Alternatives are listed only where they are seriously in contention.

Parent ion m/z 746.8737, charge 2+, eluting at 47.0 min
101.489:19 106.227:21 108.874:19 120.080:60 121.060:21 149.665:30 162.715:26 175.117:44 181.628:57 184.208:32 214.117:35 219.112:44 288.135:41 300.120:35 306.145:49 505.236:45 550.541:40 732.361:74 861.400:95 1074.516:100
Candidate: FASINVENIESNR, probability 99%
PTMs: none; Precursor mass error: +0.7 ppm; Share of listed intensity explained: 66%; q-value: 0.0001
Peak labels:
- 120.080: imm. F
- 175.117: y_1
- 214.117: NV internal
- 219.112: b_2
- 288.135: b_3-18
- 306.145: b_3
- 505.236: y_4
- 732.361: y_6
- 861.400: y_7
- 1074.516: y_9

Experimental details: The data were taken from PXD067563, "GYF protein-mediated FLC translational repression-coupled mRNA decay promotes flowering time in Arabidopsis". Sample species: Arabidopsis thaliana. Conditions of this sample: material: seedlings; time: 1 week old; genotype: wild type; treatment: GFP-Trap pull-down; extract: GFP-Trap immunoprecipitate, on-bead digest. The proteins had been digested by trypsin. Fragment spectra were generated by HCD and measured on Orbitrap Eclipse.